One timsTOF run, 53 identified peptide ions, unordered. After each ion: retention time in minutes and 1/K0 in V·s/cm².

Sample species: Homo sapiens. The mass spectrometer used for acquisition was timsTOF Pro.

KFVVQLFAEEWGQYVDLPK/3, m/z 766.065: 100.1 min, 1/K0 0.972
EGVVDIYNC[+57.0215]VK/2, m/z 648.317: 55.2 min, 1/K0 0.958
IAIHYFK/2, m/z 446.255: 38.2 min, 1/K0 0.828
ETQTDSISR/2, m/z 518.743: 15.0 min, 1/K0 0.843
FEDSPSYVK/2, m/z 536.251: 32.1 min, 1/K0 0.878
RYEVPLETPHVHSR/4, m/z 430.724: 32.4 min, 1/K0 0.765
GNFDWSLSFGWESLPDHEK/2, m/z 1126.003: 87.8 min, 1/K0 1.248
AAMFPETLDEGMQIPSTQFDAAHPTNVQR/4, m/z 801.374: 79.0 min, 1/K0 1.035
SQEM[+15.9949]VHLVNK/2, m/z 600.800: 20.0 min, 1/K0 0.904
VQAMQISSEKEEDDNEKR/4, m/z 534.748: 24.2 min, 1/K0 0.822
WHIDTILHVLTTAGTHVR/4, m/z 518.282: 79.3 min, 1/K0 0.857
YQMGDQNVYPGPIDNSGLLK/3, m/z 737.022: 69.5 min, 1/K0 0.907
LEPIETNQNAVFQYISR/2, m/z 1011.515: 75.3 min, 1/K0 1.191
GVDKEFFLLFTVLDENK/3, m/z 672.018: 103.5 min, 1/K0 0.938
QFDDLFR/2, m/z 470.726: 57.8 min, 1/K0 0.833
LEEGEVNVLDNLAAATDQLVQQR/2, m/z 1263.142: 100.8 min, 1/K0 1.315
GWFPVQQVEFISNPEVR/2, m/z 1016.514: 89.3 min, 1/K0 1.175
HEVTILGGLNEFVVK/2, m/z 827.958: 75.9 min, 1/K0 1.105
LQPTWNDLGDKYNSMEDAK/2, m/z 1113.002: 55.4 min, 1/K0 1.232
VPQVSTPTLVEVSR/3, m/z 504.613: 57.5 min, 1/K0 0.800
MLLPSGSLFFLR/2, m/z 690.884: 97.3 min, 1/K0 0.965
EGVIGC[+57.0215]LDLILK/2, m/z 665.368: 87.8 min, 1/K0 0.975
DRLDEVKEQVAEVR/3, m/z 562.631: 44.5 min, 1/K0 0.847
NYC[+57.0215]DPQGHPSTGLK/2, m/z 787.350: 24.9 min, 1/K0 1.012
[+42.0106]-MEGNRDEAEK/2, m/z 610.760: 18.1 min, 1/K0 0.922
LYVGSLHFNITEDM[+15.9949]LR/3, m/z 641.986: 72.6 min, 1/K0 0.842
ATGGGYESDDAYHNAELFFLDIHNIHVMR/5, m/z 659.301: 85.3 min, 1/K0 0.902
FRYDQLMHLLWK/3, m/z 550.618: 84.5 min, 1/K0 0.840
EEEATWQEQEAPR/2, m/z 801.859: 34.4 min, 1/K0 1.013
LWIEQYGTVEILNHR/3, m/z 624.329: 74.1 min, 1/K0 0.915
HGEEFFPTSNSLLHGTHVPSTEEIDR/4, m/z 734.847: 60.3 min, 1/K0 0.937
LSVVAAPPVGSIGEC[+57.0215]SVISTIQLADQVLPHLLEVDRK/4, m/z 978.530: 110.6 min, 1/K0 1.137
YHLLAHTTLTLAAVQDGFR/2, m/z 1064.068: 67.2 min, 1/K0 1.249
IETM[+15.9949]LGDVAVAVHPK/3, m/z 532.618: 51.0 min, 1/K0 0.867
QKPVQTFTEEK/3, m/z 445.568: 21.4 min, 1/K0 0.771
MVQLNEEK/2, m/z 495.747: 26.3 min, 1/K0 0.850
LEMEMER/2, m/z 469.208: 33.8 min, 1/K0 0.814
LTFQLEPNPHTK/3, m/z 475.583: 45.5 min, 1/K0 0.768
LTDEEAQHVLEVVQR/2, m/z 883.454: 57.3 min, 1/K0 1.141
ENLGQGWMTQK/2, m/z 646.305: 44.6 min, 1/K0 0.946
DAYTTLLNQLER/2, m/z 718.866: 81.0 min, 1/K0 1.013
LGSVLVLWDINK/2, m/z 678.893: 85.7 min, 1/K0 0.969
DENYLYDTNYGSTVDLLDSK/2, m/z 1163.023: 80.4 min, 1/K0 1.260
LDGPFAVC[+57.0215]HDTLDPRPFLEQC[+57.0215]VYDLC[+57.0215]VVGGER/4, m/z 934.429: 97.8 min, 1/K0 0.922
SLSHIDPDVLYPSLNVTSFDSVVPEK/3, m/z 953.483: 89.7 min, 1/K0 1.031
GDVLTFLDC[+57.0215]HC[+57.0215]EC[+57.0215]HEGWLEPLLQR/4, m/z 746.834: 89.9 min, 1/K0 0.951
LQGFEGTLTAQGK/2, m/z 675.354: 45.9 min, 1/K0 0.971
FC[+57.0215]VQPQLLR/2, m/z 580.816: 56.5 min, 1/K0 0.909
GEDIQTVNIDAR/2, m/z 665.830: 42.1 min, 1/K0 0.972
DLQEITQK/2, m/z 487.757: 31.5 min, 1/K0 0.832
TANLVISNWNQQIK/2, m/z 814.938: 62.0 min, 1/K0 1.074
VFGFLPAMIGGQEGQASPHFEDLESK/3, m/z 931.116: 88.2 min, 1/K0 1.050
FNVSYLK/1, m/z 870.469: 45.5 min, 1/K0 1.199